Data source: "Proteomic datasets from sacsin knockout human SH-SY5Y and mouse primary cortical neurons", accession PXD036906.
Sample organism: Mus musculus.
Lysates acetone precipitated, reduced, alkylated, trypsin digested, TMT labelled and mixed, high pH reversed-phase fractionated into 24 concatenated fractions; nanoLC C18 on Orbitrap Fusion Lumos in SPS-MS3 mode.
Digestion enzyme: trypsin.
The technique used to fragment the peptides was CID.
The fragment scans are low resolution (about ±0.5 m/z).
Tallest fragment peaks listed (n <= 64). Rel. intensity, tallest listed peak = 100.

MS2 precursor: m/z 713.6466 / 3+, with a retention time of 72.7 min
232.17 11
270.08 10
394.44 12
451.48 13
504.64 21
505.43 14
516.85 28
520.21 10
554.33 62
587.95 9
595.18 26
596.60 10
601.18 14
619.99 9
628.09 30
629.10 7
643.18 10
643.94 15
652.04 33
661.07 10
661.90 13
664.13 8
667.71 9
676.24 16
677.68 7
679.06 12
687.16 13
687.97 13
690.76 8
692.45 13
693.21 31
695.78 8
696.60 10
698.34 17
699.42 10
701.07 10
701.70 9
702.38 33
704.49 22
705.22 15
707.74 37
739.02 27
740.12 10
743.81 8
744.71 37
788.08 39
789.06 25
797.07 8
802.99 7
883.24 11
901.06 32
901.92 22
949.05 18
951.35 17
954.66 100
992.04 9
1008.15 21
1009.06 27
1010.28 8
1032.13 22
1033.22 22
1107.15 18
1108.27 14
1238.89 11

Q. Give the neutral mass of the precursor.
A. From (m/z − 1.00728) × 3 we get 2137.918 Da.

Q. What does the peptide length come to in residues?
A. Peptide length = 17 residues.

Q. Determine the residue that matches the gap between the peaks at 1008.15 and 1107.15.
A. They sit 99.00 apart, and that matches valine (V) (residue mass 99.07).

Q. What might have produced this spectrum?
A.
- (tmt)-FC(cam)DSPDGVMLC(cam)GSHDGR - very strong, 99%

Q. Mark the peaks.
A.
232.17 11 ?
270.08 10 ?
394.44 12 y7++
451.48 13 y8++
504.64 21 ?
505.43 14 ?
516.85 28 y9++
520.21 10 ?
554.33 62 b8++
587.95 9 ?
595.18 26 ?
596.60 10 ?
601.18 14 ?
619.99 9 b9++
628.09 30 y6
629.10 7 y6 M+1
643.18 10 ?
643.94 15 ?
652.04 33 b3 or y12++
661.07 10 ?
661.90 13 ?
664.13 8 ?
667.71 9 ?
676.24 16 b10++
677.68 7 ?
679.06 12 ?
687.16 13 ?
687.97 13 ?
690.76 8 ?
692.45 13 ?
693.21 31 ?
695.78 8 ?
696.60 10 ?
698.34 17 ?
699.42 10 ?
701.07 10 y13++
701.70 9 ?
702.38 33 ?
704.49 22 ?
705.22 15 ?
707.74 37 parent-H2O+++
739.02 27 b4
740.12 10 b4 M+1
743.81 8 ?
744.71 37 y14++
788.08 39 y7
789.06 25 y7 M+1
797.07 8 ?
802.99 7 ?
883.24 11 ?
901.06 32 y8
901.92 22 y8 M+1
949.05 18 ?
951.35 17 b6
954.66 100 b15++
992.04 9 ?
1008.15 21 b7
1009.06 27 ?
1010.28 8 ?
1032.13 22 y9
1033.22 22 ?
1107.15 18 b8
1108.27 14 b8 M+1
1238.89 11 ?

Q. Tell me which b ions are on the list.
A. b4, b6, b7, b8, b9, b10 and b15.

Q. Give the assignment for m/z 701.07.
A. m/z 701.07: y13++, the last 13 residues (PDGVMLCGSHDGR), charge 2+.

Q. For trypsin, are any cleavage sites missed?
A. No, none.